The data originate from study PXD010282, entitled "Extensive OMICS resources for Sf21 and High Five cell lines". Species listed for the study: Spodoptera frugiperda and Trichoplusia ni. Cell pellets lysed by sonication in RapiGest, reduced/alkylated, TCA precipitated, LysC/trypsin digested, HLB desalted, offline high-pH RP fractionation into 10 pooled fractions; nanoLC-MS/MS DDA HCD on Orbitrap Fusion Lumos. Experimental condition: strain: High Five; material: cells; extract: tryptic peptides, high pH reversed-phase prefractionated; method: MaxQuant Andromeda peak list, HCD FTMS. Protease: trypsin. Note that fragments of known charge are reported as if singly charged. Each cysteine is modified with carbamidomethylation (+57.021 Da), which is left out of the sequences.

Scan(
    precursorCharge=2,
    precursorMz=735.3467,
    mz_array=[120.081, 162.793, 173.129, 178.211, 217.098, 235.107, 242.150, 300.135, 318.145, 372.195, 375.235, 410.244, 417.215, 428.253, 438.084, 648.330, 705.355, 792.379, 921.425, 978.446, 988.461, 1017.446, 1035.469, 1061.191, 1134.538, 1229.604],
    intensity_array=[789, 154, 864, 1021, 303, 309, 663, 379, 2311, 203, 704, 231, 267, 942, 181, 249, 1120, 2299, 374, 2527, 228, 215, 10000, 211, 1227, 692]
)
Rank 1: FSTVGGESGSADTVR
Match confidence: near certain
Modified residues: none
Elemental formula: C60H96N18O25
Calculated mass: 1468.6794 Da
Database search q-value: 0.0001
Stretches of unproven order: F1-S2, S10-D12, T13-R15
Fragment ions: 120.08 is immonium F, 217.10 is b2-H2O, 235.11 is b2, 318.15 is b3-H2O, 375.24 is y3, 417.22 is b4-H2O, 648.33 is y6, 705.36 is y7, 792.38 is y8, 921.43 is y9, 978.45 is y10, 1035.47 is y11, 1134.54 is y12